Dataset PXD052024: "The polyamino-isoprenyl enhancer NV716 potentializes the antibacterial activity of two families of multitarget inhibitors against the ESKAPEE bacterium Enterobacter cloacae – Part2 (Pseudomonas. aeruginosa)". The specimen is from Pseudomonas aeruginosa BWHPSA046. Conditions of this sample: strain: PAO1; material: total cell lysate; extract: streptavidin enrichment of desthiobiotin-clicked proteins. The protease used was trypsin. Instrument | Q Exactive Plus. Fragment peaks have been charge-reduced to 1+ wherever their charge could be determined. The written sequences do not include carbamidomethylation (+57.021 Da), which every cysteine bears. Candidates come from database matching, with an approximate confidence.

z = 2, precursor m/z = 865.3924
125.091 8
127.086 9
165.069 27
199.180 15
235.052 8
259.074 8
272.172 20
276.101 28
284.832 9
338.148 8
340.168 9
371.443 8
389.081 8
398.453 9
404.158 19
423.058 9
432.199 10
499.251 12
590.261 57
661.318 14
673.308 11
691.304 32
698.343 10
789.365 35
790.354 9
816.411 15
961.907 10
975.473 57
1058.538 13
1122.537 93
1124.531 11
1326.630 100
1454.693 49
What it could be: {"M(+15.99)QQGFFSVQQTCPR": "confident, 99%"}
PTMs: oxidation on M1; Chemical formula: C73H112N22O23S2; Calculated mass: 1728.7712 Da; Precursor error: -0.6 ppm; Share of listed intensity explained: 59%; Backbone bonds with an ion: 8 of 13; Protein: Chaperone protein DnaJ (dnaJ, Q9HV44); Position in protein: 177-190; Observed mass: 1728.770 Da
Interpreted peaks:
125.091 8 ?
127.086 9 ?
165.069 27 ?
199.180 15 ?
235.052 8 ?
259.074 8 b2-NH3
272.172 20 y2
276.101 28 b2
284.832 9 ?
338.148 8 ?
340.168 9 ?
371.443 8 ?
389.081 8 ?
398.453 9 ?
404.158 19 b3
423.058 9 ?
432.199 10 y3
499.251 12 ?
590.261 57 ?
661.318 14 y5
673.308 11 ?
691.304 32 ?
698.343 10 ?
789.365 35 y6
790.354 9 ?
816.411 15 ?
961.907 10 ?
975.473 57 y8
1058.538 13 ?
1122.537 93 y9
1124.531 11 ?
1326.630 100 y11
1454.693 49 y12